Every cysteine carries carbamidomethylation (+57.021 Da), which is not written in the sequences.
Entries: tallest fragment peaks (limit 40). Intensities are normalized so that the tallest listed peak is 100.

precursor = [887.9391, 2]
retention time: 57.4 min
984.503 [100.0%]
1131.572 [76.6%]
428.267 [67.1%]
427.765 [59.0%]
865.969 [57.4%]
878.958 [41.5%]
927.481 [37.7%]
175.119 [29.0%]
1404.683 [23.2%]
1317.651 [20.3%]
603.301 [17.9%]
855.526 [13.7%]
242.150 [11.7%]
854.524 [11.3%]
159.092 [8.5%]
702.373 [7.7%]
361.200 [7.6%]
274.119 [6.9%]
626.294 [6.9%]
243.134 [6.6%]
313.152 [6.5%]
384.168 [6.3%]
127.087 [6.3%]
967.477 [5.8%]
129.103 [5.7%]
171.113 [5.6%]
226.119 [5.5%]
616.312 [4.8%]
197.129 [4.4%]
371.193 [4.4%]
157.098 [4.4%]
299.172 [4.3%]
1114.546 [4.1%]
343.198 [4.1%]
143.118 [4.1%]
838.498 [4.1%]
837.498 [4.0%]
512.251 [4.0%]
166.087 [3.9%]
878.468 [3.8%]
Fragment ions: 175.119 is y1 | 361.200 is y2 | 603.301 is y4 | 702.373 is y5 | 927.481 is y7 | 984.503 is y8 | 1131.572 is y9 | 1317.651 is y10 | 1404.683 is y11 | 242.150 is b3 | 371.193 is b4 | 967.477 is y8-NH3 | 1114.546 is y9-NH3 | 626.294 is b6-H2O | 343.198 is a4 | 143.118 is internal GL-CO | 171.113 is internal GL | 226.119 is internal PQ | 243.134 is internal LE | 274.119 is internal SW | 159.092 is immonium W
Likeliest peptide: AGLESWFGPQVNQWR
ID confidence: confident
Modified residues: none | Chemical formula: C82H115N23O22 | Monoisotopic mass: 1773.8587 Da | Precursor error: +2.8 ppm | Bond coverage: 10 of 14 | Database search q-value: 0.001 | Organism: Candidatus Nitrospira | Order not shown by the fragments: A1-L3, P9-Q10, N12-Q13

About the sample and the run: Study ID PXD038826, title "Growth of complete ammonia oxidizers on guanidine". Sample from Candidatus Nitrospira inopinata. Proteolytic enzyme: trypsin. Fragmentation was carried out by HCD, with Q Exactive HF as the instrument.